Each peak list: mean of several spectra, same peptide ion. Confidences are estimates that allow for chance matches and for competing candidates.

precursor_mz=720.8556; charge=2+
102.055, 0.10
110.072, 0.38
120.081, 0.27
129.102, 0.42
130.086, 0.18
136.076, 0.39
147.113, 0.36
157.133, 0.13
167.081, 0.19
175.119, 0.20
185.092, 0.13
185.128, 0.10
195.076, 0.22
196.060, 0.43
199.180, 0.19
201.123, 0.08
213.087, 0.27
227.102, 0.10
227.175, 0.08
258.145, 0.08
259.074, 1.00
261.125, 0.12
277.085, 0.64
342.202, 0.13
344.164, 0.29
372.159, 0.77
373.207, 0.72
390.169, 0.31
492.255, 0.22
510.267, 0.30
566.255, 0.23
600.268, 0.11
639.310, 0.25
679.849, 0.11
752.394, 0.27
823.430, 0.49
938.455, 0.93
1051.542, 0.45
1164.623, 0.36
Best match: EM[+15.9949]LLDAIEHPEK 99%
Modified residues: oxidation on M2
Explained intensity: 79%
Cleavages seen: 9 of 11
Protein's organism: Escherichia coli
Residues whose order the peaks leave open: E1-M2, P10-E11
Fragment ions:
a1	102.055
imm H	110.072
y1-H2O	129.102
y1-NH3	130.086
y1	147.113
int. AI-CO	157.133
int. AI	185.128
int. LL-CO	199.180
b2-CH4SO	213.087
int. PE	227.102
int. LL	227.175
y2-H2O	258.145
b2-H2O	259.074
int. M[+15.9949]L	261.125
b2	277.085
int. LLD	342.202
b3-H2O	372.159
y3	373.207
b3	390.169
y4-H2O	492.255
y4	510.267
b5-H2O	600.268
y5	639.310
y6	752.394
y7	823.430
y8	938.455
y9	1051.542
y10	1164.623

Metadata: Derived from Escherichia coli. Fragmentation type: HCD.